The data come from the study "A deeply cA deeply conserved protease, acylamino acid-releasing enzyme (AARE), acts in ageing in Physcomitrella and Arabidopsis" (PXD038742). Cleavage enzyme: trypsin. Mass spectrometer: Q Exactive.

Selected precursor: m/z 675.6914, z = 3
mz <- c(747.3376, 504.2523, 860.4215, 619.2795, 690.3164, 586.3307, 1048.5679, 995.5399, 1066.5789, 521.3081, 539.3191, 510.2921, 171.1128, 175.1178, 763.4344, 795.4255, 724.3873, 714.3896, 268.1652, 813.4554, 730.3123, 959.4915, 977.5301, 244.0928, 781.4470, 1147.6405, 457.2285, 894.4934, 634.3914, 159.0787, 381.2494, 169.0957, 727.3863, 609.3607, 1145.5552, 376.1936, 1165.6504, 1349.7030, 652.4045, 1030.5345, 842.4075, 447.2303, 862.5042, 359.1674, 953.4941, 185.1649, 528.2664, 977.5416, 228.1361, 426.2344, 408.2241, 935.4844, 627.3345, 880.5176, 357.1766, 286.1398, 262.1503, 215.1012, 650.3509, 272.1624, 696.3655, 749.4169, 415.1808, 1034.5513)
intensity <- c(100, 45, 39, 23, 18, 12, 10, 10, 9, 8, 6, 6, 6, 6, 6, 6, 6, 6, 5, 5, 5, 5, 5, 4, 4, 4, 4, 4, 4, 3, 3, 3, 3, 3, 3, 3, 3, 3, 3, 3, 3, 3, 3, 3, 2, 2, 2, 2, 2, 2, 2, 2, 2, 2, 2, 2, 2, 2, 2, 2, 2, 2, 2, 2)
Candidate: IGTPAVLEVDAVIGADGANSR (0.99)
Modifications: none
Explained intensity: 83%
Bond coverage: 17 of 20
Protein match: Geranylgeranyl diphosphate reductase, chloroplastic (LOC112295439, A9U1T8)
Residues the ladder does not order: I1-G2, P4-V6
Assigned peaks: 175.12 y1, 262.15 y2, 376.19 y3, 447.23 y4, 504.25 y5, 619.28 y6, 690.32 y7, 747.34 y8, 860.42 y9, 959.49 y10, 1030.53 y11, 1145.56 y12, 171.11 b2, 272.16 b3, 539.32 b6, 652.40 b7, 781.45 b8, 880.52 b9, 995.54 b10, 1066.58 b11, 1165.65 b12, 359.17 y3-NH3, 730.31 y8-NH3, 842.41 y9-H2O, 521.31 b6-H2O, 634.39 b7-H2O, 763.43 b8-H2O, 862.50 b9-H2O, 977.53 b10-H2O, 1048.57 b11-H2O, 1147.64 b12-H2O, 169.10 internal PA, 215.10 internal VD, 244.09 internal GAD, 268.17 internal PAV, 286.14 internal VDA, 357.18 internal IGAD, 381.25 internal PAVL, 415.18 internal EVDA, 457.23 internal LEVD, 510.29 internal PAVLE, 609.36 internal PAVLEV